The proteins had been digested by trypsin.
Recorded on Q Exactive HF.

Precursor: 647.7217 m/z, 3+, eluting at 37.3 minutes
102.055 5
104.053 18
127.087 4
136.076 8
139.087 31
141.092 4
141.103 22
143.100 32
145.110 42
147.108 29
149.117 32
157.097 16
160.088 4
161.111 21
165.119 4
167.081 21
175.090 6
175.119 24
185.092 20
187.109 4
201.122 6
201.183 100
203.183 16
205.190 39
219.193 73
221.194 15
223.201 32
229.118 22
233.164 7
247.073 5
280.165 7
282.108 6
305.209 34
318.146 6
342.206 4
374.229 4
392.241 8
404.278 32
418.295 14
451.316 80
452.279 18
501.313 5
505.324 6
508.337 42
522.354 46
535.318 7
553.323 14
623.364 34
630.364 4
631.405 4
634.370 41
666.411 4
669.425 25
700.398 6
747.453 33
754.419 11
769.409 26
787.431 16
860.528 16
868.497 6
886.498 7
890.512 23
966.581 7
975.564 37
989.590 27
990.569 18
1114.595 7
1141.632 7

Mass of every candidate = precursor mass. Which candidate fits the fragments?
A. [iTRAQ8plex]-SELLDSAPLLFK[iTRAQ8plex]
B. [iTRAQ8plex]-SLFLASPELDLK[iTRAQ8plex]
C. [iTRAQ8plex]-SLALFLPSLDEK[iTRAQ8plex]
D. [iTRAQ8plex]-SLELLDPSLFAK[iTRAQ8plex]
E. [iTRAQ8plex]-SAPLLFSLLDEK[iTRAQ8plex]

D fits best. Ion types: b and y; matched: 4 for A, 4 for B, 4 for C, 10 for D and 2 for E.

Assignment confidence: 99%
Annotation:
- 102.06: immonium E
- 305.21: whole tag
- 392.24: b1
- 451.32: y1
- 505.32: b2
- 522.35: y2
- 634.37: b3
- 669.43: y3
- 747.45: b4
- 860.53: b5
- 966.58: y6
- 975.56: b6
- 1141.63: b8-H2O